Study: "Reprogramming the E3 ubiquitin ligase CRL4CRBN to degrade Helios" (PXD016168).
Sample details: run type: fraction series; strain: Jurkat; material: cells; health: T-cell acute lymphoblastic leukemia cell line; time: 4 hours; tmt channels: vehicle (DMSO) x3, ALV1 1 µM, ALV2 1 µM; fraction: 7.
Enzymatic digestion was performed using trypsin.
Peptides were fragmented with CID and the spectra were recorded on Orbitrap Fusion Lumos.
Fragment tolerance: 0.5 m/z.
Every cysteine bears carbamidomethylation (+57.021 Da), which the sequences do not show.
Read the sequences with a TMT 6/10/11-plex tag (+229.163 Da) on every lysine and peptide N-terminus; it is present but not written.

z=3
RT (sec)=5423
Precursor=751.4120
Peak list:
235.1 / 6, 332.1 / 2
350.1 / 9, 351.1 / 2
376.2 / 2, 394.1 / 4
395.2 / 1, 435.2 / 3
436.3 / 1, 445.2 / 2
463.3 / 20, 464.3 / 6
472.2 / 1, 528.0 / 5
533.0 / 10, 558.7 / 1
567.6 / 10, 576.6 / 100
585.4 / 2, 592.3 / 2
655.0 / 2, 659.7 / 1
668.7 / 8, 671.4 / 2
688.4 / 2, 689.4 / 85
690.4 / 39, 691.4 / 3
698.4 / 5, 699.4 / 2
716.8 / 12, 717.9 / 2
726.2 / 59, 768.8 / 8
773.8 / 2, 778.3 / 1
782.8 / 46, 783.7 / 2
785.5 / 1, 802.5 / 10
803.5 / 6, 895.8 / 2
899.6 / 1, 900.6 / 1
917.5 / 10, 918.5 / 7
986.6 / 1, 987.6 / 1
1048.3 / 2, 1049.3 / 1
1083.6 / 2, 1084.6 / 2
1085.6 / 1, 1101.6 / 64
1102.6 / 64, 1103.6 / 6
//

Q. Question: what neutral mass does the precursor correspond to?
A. A neutral mass of 2251.214 Da follows from (m/z − 1.00728) × 3.

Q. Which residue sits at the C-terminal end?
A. Residue: lysine (K).

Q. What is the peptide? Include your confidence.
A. EILLSNSDPHDIPESK
P(correct): 0.99

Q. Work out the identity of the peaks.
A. 463.3 -> y2 +SK; 592.3 -> y3 +E; 689.4 -> y4 +P; 802.5 -> y5 +I; 917.5 -> y6 +D; 528.0 -> y7^2+ +H; 576.6 -> y8^2+ +P; 698.4 -> b4; 350.1 -> b4^2+; 1101.6 -> b8; 726.2 -> b11^2+ +PHD; 782.8 -> b12^2+ +I; 1084.6 -> b8-NH3; 716.8 -> b11-H2O^2+; 464.3 -> y2 isotope; 690.4 -> y4 isotope; 699.4 -> b4 isotope; 803.5 -> y5 isotope; 918.5 -> y6 isotope; 1085.6 -> b8-NH3 isotope

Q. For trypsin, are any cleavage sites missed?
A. None were missed.

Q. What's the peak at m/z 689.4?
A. Ion y4 is the peak at m/z 689.4: the last 4 residues (PESK), charge 1+.